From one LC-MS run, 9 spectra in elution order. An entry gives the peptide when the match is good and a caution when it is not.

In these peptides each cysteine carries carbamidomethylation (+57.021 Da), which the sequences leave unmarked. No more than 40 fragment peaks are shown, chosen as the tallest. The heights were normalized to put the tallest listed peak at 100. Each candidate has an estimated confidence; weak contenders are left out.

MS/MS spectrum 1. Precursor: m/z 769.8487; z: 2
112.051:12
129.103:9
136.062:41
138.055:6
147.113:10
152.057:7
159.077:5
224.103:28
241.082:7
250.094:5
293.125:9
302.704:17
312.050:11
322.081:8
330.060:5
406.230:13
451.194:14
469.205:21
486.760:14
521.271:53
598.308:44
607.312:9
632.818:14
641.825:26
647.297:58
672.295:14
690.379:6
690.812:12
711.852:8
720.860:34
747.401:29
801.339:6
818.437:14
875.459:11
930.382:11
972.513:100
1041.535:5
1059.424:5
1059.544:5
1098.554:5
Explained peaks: y(1) +K at 147.113, y(4) +STA at 406.230, y(7) +GVQ at 690.379, y(8) +G at 747.401, y(9) +A at 818.437, y(10) +G at 875.459, y(11) +P at 972.513, y(11)(2+) at 486.760, y(14)(2+) +PGS[Phospho] at 647.297, y(15)(2+) +S at 690.812, b(2) +TG at 159.077, y(1)-H2O at 129.103, y(12)-H3PO4 at 1041.535, y(12)-H3PO4(2+) at 521.271, y(13)-H3PO4 at 1098.554, y(14)-H3PO4(2+) at 598.308, y(15)-H3PO4(2+) at 641.825, b(6)-H3PO4 at 469.205, prec-H3PO4(2+) at 720.860, int(PGS[Phospho]) at 322.081
Interpretation: TGSPGS[Phospho]PGAGGVQSTAK (confidence 95%)
Precursor neutral mass: 1537.683 Da

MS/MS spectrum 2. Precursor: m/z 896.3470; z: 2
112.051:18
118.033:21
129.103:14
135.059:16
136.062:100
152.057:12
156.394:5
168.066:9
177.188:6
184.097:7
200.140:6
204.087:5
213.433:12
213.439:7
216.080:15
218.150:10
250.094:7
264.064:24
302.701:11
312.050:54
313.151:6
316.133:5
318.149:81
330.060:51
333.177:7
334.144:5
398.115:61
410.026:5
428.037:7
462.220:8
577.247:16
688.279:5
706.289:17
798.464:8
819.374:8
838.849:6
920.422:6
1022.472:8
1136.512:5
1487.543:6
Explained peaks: y(2) +AK at 218.150, y(3) +D at 333.177, y(4) +E at 462.220, y(5) +D at 577.247, y(6) +E at 706.289, y(7) +I at 819.374, y(8) +T at 920.422, y(1)-H2O at 129.103, y(2)-H2O at 200.140, y(6)-H2O at 688.279
Interpretation: ESSDS[Phospho]ANTTIEDEDAK (confidence 45%); ESSDSANT[Phospho]TIEDEDAK (confidence 15%); ESS[Phospho]DSANTTIEDEDAK (confidence 15%); ES[Phospho]SDSANTTIEDEDAK (confidence 10%)
Same sequence; the site is what is uncertain.
Precursor neutral mass: 1790.679 Da

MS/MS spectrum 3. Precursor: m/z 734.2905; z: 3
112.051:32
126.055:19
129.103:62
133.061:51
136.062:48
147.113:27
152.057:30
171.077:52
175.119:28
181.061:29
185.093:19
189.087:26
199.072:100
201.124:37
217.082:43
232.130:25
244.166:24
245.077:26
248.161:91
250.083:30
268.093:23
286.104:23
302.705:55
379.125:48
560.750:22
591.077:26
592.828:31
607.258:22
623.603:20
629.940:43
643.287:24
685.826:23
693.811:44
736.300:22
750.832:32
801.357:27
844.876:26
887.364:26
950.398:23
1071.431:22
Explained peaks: y(1) +R at 175.119, y(8) at 1071.431, y(10)(2+) +TI at 643.287, y(11)(2+) +T at 693.811, y(12)(2+) +N at 750.832, y(13)(2+) +T at 801.357, y(14)(2+) +S at 844.876, b(2)-H3PO4 at 199.072, b(3)-H3PO4 at 286.104
Interpretation: ES[Phospho]SESTNTTIEDEDT[Phospho]KVR (confidence 45%); ESS[Phospho]ESTNTTIEDEDT[Phospho]KVR (confidence 25%); ES[Phospho]SESTNTT[Phospho]IEDEDTKVR (confidence 10%); ESSES[Phospho]TNTTIEDEDT[Phospho]KVR (confidence 10%)
Same sequence; the site is what is uncertain.
Precursor neutral mass: 2199.850 Da

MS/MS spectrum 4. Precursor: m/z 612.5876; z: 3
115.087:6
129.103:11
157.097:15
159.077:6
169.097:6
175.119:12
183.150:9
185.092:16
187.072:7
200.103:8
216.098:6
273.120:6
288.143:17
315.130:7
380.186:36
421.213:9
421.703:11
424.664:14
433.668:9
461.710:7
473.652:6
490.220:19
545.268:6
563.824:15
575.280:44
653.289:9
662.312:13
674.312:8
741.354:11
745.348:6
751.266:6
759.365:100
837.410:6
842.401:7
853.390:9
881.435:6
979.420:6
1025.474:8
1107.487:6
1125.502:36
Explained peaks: y(1) +R at 175.119, y(5) at 575.280, y(5)(2+) at 288.143, y(6) +S at 662.312, y(7) +P at 759.365, y(7)(2+) at 380.186, y(2)-NH3 at 273.120, y(7)-H2O at 741.354, b(8)-H3PO4(2+) at 433.668, b(8)-H2O(2+) at 473.652, b(9)-H3PO4 at 979.420, int(PS-CO) at 157.097, int(PS) at 185.092
Interpretation: TS[Phospho]SKESS[Phospho]PIPSPTSDR (confidence 25%); TSSKES[Phospho]S[Phospho]PIPSPTSDR (confidence 15%); TSS[Phospho]KESS[Phospho]PIPSPTSDR (confidence 15%); T[Phospho]SSKESS[Phospho]PIPSPTSDR (confidence 15%)
Same sequence; the site is what is uncertain.
Precursor neutral mass: 1834.741 Da

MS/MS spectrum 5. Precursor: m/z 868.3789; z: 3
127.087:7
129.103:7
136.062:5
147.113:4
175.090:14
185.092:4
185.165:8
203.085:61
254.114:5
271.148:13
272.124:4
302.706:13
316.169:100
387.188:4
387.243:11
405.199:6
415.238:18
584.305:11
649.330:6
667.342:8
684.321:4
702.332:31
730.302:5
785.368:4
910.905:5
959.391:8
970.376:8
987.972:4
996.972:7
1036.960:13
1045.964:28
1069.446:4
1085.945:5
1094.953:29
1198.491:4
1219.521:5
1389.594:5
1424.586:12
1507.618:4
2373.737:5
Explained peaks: y(1) +K at 147.113, y(3) +EE at 405.199, y(6) +PAE at 702.332, y(8) +ST[Phospho] at 970.376, y(9) +V at 1069.446, y(10) +E at 1198.491, y(12) +PE at 1424.586, y(16)(2+) at 959.391, y(19)(2+) +PSS at 1094.953, b(2) +AM at 203.085, b(3) +I at 316.169, b(4) +V at 415.238, y(1)-H2O at 129.103, y(3)-H2O at 387.188, y(6)-H2O at 684.321, y(7)-H3PO4 at 785.368, y(13)-H3PO4 at 1507.618, y(19)-H3PO4(2+) at 1045.964, y(19)-H2O(2+) at 1085.945, a(2) at 175.090, a(4) at 387.243, int(PS) at 185.092, int(PSS-H2O) at 254.114, int(PSS) at 272.124, int(PSSPSK) at 584.305
Interpretation: AMIVPSSPSKT[Phospho]PEEVST[Phospho]PAEEEK (confidence 45%); AMIVPSSPS[Phospho]KTPEEVST[Phospho]PAEEEK (confidence 20%); AMIVPSSPSKT[Phospho]PEEVS[Phospho]TPAEEEK (confidence 15%); AMIVPSS[Phospho]PSKTPEEVST[Phospho]PAEEEK (confidence 5%)
Same sequence; the site is what is uncertain.
Precursor neutral mass: 2602.115 Da

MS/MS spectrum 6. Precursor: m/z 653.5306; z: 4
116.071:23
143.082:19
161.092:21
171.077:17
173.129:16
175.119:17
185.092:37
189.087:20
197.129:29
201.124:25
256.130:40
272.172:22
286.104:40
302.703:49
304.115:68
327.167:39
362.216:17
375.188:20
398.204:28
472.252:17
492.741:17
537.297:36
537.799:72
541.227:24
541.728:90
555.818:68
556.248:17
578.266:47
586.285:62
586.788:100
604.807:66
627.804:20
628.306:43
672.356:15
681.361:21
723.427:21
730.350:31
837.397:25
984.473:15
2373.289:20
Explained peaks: y(1) +R at 175.119, y(4) +APE at 472.252, b(2) +[Acetyl]-AA at 185.092, b(3) +A at 256.130, b(4) +A at 327.167, b(5) +A at 398.204
Interpretation: [Acetyl]-AAAAAAGPS[Phospho]PGSGPGDSPEGPEGEAPER (confidence 35%); [Acetyl]-AAAAAAGPSPGSGPGDS[Phospho]PEGPEGEAPER (confidence 20%); [Acetyl]-AAAAAAGPSPGS[Phospho]GPGDSPEGPEGEAPER (confidence 5%)
Same sequence; the site is what is uncertain.
Precursor neutral mass: 2610.093 Da

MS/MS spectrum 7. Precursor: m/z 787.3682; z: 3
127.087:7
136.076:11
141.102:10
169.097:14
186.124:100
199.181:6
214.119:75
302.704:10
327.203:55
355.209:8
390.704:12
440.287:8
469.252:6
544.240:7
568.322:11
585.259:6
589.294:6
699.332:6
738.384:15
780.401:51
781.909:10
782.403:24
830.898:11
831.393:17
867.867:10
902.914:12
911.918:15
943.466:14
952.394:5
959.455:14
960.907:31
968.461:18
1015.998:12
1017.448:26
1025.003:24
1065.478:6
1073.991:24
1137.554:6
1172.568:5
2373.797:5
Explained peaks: y(3) +HAK at 355.209, y(4) +N at 469.252, y(5) +V at 568.322, y(7) +PD at 780.401, y(7)(2+) at 390.704, y(8) +Y at 943.466, y(10) +TQ at 1172.568, y(15)(2+) at 867.867, y(16)(2+) +W at 960.907, y(17)(2+) +I at 1017.448, y(18)(2+) +I at 1073.991, b(2) +NV at 214.119, b(3) +I at 327.203, b(4) +I at 440.287, y(16)-H3PO4(2+) at 911.918, y(16)-NH3(2+) at 952.394, y(17)-H3PO4(2+) at 968.461, y(18)-H3PO4(2+) at 1025.003, y(18)-NH3(2+) at 1065.478, a(2) at 186.124, imm(Y) at 136.076
Interpretation: NVIIWGNHSS[Phospho]TQYPDVNHAK (confidence 50%); NVIIWGNHS[Phospho]STQYPDVNHAK (confidence 45%)
Same sequence; the site is what is uncertain.
Precursor neutral mass: 2359.083 Da

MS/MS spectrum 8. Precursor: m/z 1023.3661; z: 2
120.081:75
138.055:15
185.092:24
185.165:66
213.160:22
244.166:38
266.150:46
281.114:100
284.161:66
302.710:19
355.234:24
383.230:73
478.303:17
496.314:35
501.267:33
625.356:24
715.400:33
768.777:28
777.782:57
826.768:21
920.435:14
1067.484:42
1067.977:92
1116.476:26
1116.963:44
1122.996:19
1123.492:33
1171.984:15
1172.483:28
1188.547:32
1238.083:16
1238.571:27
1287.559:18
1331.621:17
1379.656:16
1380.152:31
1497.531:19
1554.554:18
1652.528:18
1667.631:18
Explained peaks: y(2) +FD at 281.114, b(14) at 1652.528, b(14)(2+) at 826.768, b(13)-H3PO4 at 1497.531, b(14)-H3PO4 at 1554.554, b(14)-H3PO4(2+) at 777.782, b(15)-H3PO4 at 1667.631, imm(F) at 120.081
Interpretation: KEESEES[Phospho]DDDM[Oxidation]GFGLFD (confidence 40%); KEES[Phospho]EESDDDM[Oxidation]GFGLFD (confidence 20%)
Same sequence; the site is what is uncertain.
Precursor neutral mass: 2044.718 Da

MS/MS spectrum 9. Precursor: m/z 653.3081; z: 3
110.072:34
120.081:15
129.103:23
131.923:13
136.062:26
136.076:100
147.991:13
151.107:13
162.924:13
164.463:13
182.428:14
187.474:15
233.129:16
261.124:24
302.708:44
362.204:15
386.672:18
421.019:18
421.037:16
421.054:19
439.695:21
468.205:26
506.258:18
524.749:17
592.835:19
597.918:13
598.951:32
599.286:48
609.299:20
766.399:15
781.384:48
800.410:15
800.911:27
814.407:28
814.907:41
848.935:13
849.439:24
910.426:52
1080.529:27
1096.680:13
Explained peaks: y(4) at 362.204, y(6) +SG at 506.258, y(9) +GAF at 781.384, y(10) +E at 910.426, y(12) +GI at 1080.529, y(13)(2+) +H at 609.299, y(18)(3+) at 598.951, b(2) +YP at 261.124, b(7)(2+) at 439.695, b(8)(2+) +G at 468.205, b(9)(2+) +I at 524.749, y(1)-H2O at 129.103, y(17)-H3PO4(2+) at 800.410, y(18)-H3PO4(2+) at 848.935, a(2) at 233.129, imm(H) at 110.072, imm(F) at 120.081, imm(Y) at 136.076, y(18)(3+) iso1 at 599.286, y(17)-H3PO4(2+) iso1 at 800.911, y(18)-H3PO4(2+) iso1 at 849.439
Interpretation: YPS[Phospho]LSLHGIEGAFSGSGAK (confidence 50%); YPSLS[Phospho]LHGIEGAFSGSGAK (confidence 45%)
Same sequence; the site is what is uncertain.
Precursor neutral mass: 1956.902 Da

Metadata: The sample was obtained from Homo sapiens. Conditions of this sample: material: brain tissue, hippocampal formation; clinical group: Alzheimer's disease (Braak stage III-IV); extract: Fe(III)-IMAC phosphopeptide enrichment. Cleaved with trypsin. MS2 spectra: HCD, acquired on Q Exactive HF.